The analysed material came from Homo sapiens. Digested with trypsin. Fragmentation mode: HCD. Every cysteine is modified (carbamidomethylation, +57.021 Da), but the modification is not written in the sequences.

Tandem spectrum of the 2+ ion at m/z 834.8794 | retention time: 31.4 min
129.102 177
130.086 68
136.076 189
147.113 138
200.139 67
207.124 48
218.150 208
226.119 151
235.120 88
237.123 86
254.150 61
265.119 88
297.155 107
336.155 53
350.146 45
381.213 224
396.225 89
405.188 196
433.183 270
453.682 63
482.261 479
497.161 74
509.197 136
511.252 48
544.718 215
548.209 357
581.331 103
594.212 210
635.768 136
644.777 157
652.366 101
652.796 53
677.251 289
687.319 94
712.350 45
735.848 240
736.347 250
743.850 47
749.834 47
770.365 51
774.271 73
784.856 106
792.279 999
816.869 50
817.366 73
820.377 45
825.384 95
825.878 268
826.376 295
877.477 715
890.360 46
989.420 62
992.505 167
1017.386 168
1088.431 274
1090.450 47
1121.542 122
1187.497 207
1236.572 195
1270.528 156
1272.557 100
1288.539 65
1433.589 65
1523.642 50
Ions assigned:
y1 +K	147.11
y2 +A	218.15
y3 +Y	381.21
y4 +T	482.26
y5 +V	581.33
y6 +A	652.37
y8 +PQ	877.48
y9 +D	992.51
y10 +E	1121.54
y11 +D	1236.57
y12++ +H	687.32
y13++ +P	735.85
b4	433.18
b5 +D	548.21
b6 +E	677.25
b7 +D	792.28
b9 +PQ	1017.39
b9++	509.20
b10 +A	1088.43
b10++	544.72
b11 +V	1187.50
b12 +T	1288.54
b12++	644.78
y1-H2O	129.10
y1-NH3	130.09
y2-H2O	200.14
b7-H2O	774.27
b12-H2O	1270.53
b12-H2O++	635.77
b13-H2O	1433.59
a4	405.19
p-H2O++	825.88
int(PH-CO)	207.12
int(PQ)	226.12
int(PH)	235.12
int(TY-CO)	237.12
int(TY)	265.12
int(PQA)	297.16
int(TYA)	336.16
int(PHD)	350.15
int(PQAV)	396.23
int(HDED)	497.16
int(PHDED)	594.21
immonium Y	136.08
y13++ isotope	736.35
p-H2O++ isotope	826.38
Possible sequences:
  [Gln->pyro-Glu]-QSPHDEDPQAVTYAK, 0.99
Modified residues: cyclisation to pyroglutamate on the N-terminus; Formula: C72H105N19O27; Calculated mass: 1667.7427 Da; Mass error: +0.9 ppm; Bonds covered: 12 of 14; Protein match: Leukocyte immunoglobulin-like receptor subfamily B member 4 (LILRB4, Q8NHJ6); Residues: 348-362; Measured neutral mass: 1667.744 Da; Order taken from the database: Q1-S2, P8-Q9